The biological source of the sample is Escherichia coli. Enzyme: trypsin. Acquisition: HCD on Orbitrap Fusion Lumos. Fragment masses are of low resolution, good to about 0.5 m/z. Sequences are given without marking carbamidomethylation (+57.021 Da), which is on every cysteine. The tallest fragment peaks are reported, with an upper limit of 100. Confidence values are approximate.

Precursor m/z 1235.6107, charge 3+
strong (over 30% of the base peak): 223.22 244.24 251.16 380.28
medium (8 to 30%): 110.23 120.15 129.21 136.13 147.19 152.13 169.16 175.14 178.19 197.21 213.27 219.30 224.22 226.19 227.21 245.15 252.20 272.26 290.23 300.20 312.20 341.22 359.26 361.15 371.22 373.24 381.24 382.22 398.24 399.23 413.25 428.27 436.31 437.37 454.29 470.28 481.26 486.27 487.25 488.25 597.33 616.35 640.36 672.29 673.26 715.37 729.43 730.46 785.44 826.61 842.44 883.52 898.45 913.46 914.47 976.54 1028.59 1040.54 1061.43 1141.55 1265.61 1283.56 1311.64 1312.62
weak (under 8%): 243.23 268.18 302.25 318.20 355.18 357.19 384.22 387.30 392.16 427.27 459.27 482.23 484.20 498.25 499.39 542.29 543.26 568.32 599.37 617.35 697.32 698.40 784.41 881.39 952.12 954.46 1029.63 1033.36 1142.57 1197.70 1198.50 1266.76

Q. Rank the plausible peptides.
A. HLFTSESVSEGHPDKIADQISDAVLDAILEQDPK
Confidence: 0.99

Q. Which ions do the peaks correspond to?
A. 147.19 y1 | 244.24 y2 | 359.26 y3 | 487.25 y4 | 616.35 y5 | 729.43 y6 | 842.44 y7 | 913.46 y8 | 1028.59 y9 | 1141.55 y10 | 251.16 b2 | 398.24 b3 | 715.37 b6 | 1311.64 b12 | 826.61 b15(2+) | 226.19 y2-H2O | 341.22 y3-H2O | 470.28 y4-NH3 | 599.37 y5-NH3 | 380.28 b3-H2O | 481.26 b4-H2O | 568.32 b5-H2O | 697.32 b6-H2O | 784.41 b7-H2O | 223.22 a2 | 120.15 immonium F | 381.24 b3-H2O isotope | 617.35 y5 isotope | 730.46 y6 isotope | 914.47 y8 isotope | 1029.63 y9 isotope | 1142.57 y10 isotope | 1312.62 b12 isotope

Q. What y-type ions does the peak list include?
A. y1, y2, y3, y4, y5, y6, y7, y8, y9 and y10.